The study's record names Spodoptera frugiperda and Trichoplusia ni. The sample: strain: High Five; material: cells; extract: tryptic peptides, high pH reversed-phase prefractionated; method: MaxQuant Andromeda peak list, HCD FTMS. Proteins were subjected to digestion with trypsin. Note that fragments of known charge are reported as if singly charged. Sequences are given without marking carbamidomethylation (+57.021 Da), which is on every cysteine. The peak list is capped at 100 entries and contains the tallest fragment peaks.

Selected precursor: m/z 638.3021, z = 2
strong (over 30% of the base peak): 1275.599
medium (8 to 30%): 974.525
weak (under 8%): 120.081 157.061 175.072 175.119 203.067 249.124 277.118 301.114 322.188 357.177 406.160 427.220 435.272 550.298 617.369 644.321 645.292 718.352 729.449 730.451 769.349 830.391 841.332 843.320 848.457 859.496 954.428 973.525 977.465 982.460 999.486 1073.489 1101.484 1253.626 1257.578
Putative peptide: FEELNADLFR and a sodium ion in place of a proton (+21.982 Da), position not fixed by the fragments
ID confidence: 90%
Precursor neutral mass: 1274.590 Da
Peak assignments: imm F = 120.08; y_1 = 175.12; a_2 = 249.12; b_2 = 277.12; int NAD = 301.11; y_2 = 322.19; y_3 = 435.27; y_4 = 550.30; y_6-NH3 = 718.35; b_7 = 841.33; y_7 = 848.46; b_8 = 954.43; y_8-NH3 = 982.46; y_8 = 999.49; a_9 = 1073.49; b_9 = 1101.48; prec = 1275.60